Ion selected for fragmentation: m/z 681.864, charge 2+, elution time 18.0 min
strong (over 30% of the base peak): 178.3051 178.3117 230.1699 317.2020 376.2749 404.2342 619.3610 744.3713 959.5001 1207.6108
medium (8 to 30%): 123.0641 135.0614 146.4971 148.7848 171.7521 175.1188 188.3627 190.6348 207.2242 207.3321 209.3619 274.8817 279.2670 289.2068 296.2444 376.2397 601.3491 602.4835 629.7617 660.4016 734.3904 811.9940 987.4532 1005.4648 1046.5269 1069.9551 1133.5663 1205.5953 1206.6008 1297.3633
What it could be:
#1 [TMT6plex]-SSPQDQDK[TMT6plex] - highly likely, 95%
Matched intensity: 54% | Observed mass: 1361.713 Da
Explained peaks:
376.27,y1
619.36,y3
734.39,y4
959.50,y6
1046.53,y7
317.20,b1
404.23,b2
744.37,b5
987.45,b7
601.35,y3-H2O
289.21,a1
376.24,a2
230.17,tag ion

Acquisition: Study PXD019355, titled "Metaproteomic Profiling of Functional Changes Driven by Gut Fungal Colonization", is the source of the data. Derived from Mus musculus. Conditions of this sample: material: jejunal tissue. The digest was prepared with trypsin. Spectra from Orbitrap Fusion Lumos, fragmentation method HCD.